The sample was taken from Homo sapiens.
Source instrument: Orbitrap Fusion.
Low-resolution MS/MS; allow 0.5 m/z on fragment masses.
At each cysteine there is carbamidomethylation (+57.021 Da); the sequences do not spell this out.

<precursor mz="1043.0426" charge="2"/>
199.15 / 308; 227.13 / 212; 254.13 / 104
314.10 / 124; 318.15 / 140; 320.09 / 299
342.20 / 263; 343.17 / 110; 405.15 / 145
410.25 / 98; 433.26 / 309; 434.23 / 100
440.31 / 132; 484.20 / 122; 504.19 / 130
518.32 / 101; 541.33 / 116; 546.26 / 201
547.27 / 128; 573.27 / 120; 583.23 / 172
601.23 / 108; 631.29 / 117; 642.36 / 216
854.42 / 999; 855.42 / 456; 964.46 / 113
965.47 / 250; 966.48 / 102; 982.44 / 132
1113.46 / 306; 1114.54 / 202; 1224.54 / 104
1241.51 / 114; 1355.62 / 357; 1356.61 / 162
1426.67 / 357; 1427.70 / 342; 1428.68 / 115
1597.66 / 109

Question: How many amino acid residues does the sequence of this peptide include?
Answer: It has 19 residues.

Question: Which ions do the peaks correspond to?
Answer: [(199.15, "a2"), (227.13, "b2"), (254.13, "y2"), (314.10, "a3"), (342.20, "b3"), (440.31, "y4"), (518.32, "a5"), (541.33, "y5"), (546.26, "b5"), (631.29, "a6"), (642.36, "y6"), (854.42, "y8"), (855.42, "y8 13C"), (964.46, "y9-H2O"), (965.47, "y9-NH3"), (966.48, "y9-NH3 13C"), (982.44, "y9"), (1113.46, "y10"), (1114.54, "y10 13C"), (1224.54, "y11-NH3"), (1241.51, "y11"), (1355.62, "y12"), (1356.61, "y12 13C"), (1426.67, "y13"), (1427.70, "y13 13C")]

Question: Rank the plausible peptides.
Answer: LIDFGIANQMQPDTTSVVK(+8) (firm)

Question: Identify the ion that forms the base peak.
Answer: The signal at m/z 854.42 is annotated y8: the last 8 residues (PDTTSVVK), charge 1+.

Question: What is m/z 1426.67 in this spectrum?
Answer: Ion y13 is the peak at m/z 1426.67: the last 13 residues (ANQMQPDTTSVVK), charge 1+.